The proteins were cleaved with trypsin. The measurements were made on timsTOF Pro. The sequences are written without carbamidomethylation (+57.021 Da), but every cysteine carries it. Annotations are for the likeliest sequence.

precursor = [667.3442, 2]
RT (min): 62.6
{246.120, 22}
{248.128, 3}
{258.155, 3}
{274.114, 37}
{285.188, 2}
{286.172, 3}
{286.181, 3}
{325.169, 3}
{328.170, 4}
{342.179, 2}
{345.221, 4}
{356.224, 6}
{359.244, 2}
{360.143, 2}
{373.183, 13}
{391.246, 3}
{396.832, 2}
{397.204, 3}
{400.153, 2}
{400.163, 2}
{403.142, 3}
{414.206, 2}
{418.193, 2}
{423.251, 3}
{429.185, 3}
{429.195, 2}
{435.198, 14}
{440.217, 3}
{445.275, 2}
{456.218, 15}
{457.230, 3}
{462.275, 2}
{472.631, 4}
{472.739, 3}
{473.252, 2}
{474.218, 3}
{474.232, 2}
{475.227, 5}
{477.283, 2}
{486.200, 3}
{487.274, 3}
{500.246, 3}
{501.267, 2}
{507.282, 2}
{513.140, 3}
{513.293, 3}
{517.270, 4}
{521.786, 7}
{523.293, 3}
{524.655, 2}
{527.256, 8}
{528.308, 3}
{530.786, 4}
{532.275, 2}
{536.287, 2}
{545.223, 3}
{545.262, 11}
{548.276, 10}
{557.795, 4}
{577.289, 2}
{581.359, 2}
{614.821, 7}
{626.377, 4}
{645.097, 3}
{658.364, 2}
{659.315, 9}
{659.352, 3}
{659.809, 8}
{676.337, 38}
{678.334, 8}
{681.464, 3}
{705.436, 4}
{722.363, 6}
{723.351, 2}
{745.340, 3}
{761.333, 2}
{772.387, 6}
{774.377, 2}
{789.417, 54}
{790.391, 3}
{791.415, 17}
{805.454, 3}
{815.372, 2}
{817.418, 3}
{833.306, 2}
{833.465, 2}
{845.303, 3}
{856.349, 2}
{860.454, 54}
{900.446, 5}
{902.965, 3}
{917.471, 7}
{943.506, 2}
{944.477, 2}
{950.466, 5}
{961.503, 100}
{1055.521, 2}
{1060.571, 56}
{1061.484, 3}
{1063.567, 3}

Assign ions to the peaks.
435.198 (y3), 548.276 (y4), 676.337 (y5), 789.417 (y6), 860.454 (y7), 961.503 (y8), 1060.571 (y9), 530.786 (y9++), 274.114 (b2), 373.183 (b3), 474.232 (b4), 545.262 (b5), 658.364 (b6), 659.315 (y5-NH3), 772.387 (y6-NH3), 943.506 (y8-H2O), 944.477 (y8-NH3), 472.739 (y8-NH3++), 521.786 (y9-H2O++), 614.821 (y10-H2O++), 456.218 (b4-H2O), 527.256 (b5-H2O), 246.120 (a2), 517.270 (a5), 286.172 (int TAL)

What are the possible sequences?
SWVTALQLMER
Estimated confidence: secure, 99%

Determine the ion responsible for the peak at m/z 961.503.
Ion: y8. m/z: 961.503. Corresponds to the last 8 residues (TALQLMER), charge 1+.

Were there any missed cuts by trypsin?
No.